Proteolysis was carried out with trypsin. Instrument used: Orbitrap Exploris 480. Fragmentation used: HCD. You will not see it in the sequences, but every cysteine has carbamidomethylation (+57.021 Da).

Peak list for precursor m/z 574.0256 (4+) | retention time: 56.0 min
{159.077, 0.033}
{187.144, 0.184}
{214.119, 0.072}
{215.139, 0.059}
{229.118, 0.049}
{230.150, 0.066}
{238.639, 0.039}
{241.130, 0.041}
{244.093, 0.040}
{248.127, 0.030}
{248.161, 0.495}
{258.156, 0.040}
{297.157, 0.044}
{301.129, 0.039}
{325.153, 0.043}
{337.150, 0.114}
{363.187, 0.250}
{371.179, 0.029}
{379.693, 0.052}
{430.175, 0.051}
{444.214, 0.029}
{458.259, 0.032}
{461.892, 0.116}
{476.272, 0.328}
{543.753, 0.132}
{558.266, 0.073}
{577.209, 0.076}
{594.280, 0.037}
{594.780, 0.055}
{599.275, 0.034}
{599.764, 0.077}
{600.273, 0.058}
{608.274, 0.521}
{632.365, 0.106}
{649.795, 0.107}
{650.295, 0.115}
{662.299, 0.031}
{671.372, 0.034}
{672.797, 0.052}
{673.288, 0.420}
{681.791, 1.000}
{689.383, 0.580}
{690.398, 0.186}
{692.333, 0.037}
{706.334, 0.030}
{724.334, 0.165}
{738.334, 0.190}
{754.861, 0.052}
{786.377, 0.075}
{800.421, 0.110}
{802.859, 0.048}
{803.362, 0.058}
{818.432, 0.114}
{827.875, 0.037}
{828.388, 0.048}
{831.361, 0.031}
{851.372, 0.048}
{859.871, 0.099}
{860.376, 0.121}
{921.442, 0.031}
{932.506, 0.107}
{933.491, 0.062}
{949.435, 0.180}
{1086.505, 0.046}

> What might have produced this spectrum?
{"TREGNDLYHEM[Oxidation]IEGGVIDTK": 0.99}

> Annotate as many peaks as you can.
248.161 [y2+]; 363.187 [y3+]; 476.272 [y4+]; 238.639 [y4++]; 632.365 [y6+]; 689.383 [y7+]; 818.432 [y8+]; 258.156 [b2+]; 444.214 [b4+]; 558.266 [b5+]; 673.288 [b6+]; 337.150 [b6++]; 786.377 [b7+]; 949.435 [b8+]; 1086.505 [b9+]; 543.753 [b9++]; 608.274 [b10++]; 681.791 [b11++]; 738.334 [b12++]; 802.859 [b13++]; 831.361 [b14++]; 859.871 [b15++]; 230.150 [y2-H2O+]; 458.259 [y4-H2O+]; 671.372 [y7-H2O+]; 800.421 [y8-H2O+]; 241.130 [b2-NH3+]; 599.275 [b10-H2O++]; 599.764 [b10-NH3++]; 672.797 [b11-H2O++]; 851.372 [b15-NH3++]; 921.442 [a8+]; 214.119 [int(GGV)]; 229.118 [int(DL)]; 244.093 [int(EGG)]; 301.129 [int(YH)]; 430.175 [int(YHE)]; 577.209 [int(YHEM[Oxidation])]; 803.362 [b13++ M+1]; 860.376 [b15++ M+1]